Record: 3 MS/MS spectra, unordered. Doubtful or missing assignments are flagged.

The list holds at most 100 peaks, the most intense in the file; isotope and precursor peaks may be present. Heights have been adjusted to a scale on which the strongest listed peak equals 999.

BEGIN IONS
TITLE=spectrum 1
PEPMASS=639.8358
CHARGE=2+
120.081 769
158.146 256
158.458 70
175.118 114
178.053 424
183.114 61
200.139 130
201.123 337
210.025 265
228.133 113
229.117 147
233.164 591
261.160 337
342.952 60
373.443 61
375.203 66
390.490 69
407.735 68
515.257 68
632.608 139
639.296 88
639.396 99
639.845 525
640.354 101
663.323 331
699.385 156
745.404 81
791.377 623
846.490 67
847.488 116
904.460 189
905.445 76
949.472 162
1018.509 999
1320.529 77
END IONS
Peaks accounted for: 120.081 [Imm-F], 175.118 [y1], 183.114 [internal-LS-H2O], 200.139 [internal-LN-CO], 201.123 [internal-LS], 228.133 [internal-LN], 233.164 [a2], 261.160 [b2], 375.203 [b3], 663.323 [y5], 791.377 [y6], 904.460 [y7], 1018.509 [y8]
Top hit: FLNIQC[+57.0215]QLSR (confidence 0.99)
Bonds covered: 5 of 9; Residues whose order the peaks leave open: F1-L2, C6-S9

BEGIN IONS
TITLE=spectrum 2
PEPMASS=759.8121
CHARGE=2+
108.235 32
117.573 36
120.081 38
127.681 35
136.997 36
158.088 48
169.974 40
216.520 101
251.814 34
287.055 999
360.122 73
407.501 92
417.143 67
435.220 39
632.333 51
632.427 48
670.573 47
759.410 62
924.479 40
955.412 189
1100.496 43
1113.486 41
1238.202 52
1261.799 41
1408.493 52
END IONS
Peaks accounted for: 120.081 [Imm-F], 360.122 [b3], 417.143 [b4], 435.220 [y5], 955.412 [y11]
Top hit: [+42.0106]-MEGGFGSDFGGSGSGK (confidence 0.90)
Bonds covered: 4 of 15; Residues whose order the peaks leave open: M1-G3, G6-G11, S12-K16

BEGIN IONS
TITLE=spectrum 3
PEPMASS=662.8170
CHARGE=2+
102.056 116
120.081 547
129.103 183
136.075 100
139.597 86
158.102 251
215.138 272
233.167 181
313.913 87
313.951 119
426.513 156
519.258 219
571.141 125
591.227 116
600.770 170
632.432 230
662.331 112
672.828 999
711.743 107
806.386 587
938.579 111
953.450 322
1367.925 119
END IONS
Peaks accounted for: 102.056 [a1], 120.081 [Imm-F], 129.103 [y1-H2O], 215.138 [a2], 519.258 [y5], 806.386 [b7], 953.450 [y9]
Top hit: ELEFGMVPSGMK (confidence 0.60)

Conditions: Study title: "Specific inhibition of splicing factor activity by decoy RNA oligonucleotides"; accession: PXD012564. The sample originates from Homo sapiens. Proteolysis: trypsin. Tandem mass spectra were obtained on Q Exactive. Charge deconvolution was applied to those fragments whose charge was readable.